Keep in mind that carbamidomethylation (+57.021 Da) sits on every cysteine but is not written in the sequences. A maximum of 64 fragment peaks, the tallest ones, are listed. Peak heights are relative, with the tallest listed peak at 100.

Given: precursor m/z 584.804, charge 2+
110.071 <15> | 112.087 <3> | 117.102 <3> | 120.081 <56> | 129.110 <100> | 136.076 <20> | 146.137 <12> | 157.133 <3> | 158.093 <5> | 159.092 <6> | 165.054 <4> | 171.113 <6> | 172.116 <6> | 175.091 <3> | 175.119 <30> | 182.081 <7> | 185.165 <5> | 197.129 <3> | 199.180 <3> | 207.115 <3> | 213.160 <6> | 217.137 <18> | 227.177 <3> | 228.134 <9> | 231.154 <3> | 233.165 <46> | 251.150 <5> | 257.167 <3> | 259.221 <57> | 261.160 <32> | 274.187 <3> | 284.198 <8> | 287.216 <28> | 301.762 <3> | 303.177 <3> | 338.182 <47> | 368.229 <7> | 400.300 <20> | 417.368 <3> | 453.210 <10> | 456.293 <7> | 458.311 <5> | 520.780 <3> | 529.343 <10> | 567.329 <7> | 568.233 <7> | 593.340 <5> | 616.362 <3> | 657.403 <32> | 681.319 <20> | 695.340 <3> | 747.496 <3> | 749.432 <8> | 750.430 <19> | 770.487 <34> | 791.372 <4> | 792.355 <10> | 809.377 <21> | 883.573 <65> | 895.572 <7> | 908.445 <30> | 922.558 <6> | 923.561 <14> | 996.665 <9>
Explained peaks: 175.12 (y1 +R), 338.18 (y2 +Y), 453.21 (y3 +D), 568.23 (y4 +D), 681.32 (y5 +L), 809.38 (y6 +Q), 908.45 (y7 +V), 261.16 (b2 +FL), 158.09 (y1-NH3), 791.37 (y6-H2O), 792.36 (y6-NH3), 233.17 (a2), 112.09 (immonium R-NH3), 120.08 (immonium F), 136.08 (immonium Y)
Putative peptide: FLVQLDDYR 99%
PTMs: none
Elemental formula: C54H81N13O16
Theoretical neutral mass: 1167.5924 Da
Bonds covered: 7 of 8
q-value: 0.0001
Source protein: WD repeat-containing protein 41 (WDR41, Q9HAD4)
Species: Homo sapiens
Residues whose order the peaks leave open: F1-L2

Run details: The sample comes from Homo sapiens. Recorded for this sample: material: brain tissue, entorhinal cortex; clinical group: Alzheimer's disease (Braak stage III-IV); extract: NAS-d3 chemical acetylation, unenriched peptides (global proteome and acetylome). The enzyme used for digestion was trypsin. Fragment spectra were generated by HCD and measured on Q Exactive HF.